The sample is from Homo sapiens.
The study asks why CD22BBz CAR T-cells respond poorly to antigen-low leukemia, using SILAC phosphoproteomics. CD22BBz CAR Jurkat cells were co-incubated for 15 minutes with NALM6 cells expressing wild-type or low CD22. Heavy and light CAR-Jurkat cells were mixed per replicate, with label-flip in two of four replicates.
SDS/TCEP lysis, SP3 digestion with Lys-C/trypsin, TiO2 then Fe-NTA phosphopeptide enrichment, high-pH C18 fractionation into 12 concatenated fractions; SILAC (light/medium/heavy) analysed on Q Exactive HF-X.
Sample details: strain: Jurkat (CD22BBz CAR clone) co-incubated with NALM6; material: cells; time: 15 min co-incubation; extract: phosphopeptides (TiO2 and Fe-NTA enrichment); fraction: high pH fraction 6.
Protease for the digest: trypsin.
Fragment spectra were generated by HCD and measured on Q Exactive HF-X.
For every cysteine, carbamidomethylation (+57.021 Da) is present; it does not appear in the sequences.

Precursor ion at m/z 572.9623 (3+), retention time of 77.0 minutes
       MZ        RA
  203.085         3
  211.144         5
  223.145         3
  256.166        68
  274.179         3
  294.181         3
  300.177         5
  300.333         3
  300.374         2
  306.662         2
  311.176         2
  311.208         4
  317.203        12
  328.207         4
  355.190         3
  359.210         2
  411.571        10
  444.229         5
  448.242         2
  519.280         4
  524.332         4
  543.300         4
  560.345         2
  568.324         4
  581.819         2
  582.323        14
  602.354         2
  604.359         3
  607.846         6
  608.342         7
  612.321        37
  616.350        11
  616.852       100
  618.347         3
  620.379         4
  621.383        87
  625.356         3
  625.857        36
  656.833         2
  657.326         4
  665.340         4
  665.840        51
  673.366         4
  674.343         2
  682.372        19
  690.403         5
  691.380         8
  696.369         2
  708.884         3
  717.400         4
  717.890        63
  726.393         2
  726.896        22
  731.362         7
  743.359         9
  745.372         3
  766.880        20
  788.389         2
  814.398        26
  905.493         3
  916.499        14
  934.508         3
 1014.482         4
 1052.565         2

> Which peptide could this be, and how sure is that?
ALAMPGR[Label:13C(6)]PES[Phospho]PPVFR[Label:13C(6)] 99%

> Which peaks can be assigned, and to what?
203.085: int. AM; 256.166: b3; 294.181: int. PPV; 317.203: int. PGR[Label:13C(6)]; 328.207: y2; 448.242: int. MPGR[Label:13C(6)]; 524.332: y4; 543.300: int. PGR[Label:13C(6)]PE; 568.324: y10-H3PO4^2; 604.359: y5-NH3; 616.852: y11-H3PO4^2; 621.383: y5; 656.833: y11-H2O^2; 657.326: y11-NH3^2; 665.840: y11^2; 682.372: y12-H3PO4^2; 690.403: y6-H3PO4; 717.890: y13-H3PO4^2; 731.362: y12^2; 766.880: y13^2; 788.389: y6; 916.499: y8-H3PO4; 1014.482: y8

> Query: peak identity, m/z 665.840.
The ion y11^2 gives the peak at m/z 665.840; it corresponds to the last 11 residues (PGRPESPPVFR), charge 2+.

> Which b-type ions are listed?
b3.

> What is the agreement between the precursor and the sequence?
Theory gives m/z 572.9613; the error is then +1.7 ppm.

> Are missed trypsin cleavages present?
Missed cleavages: none.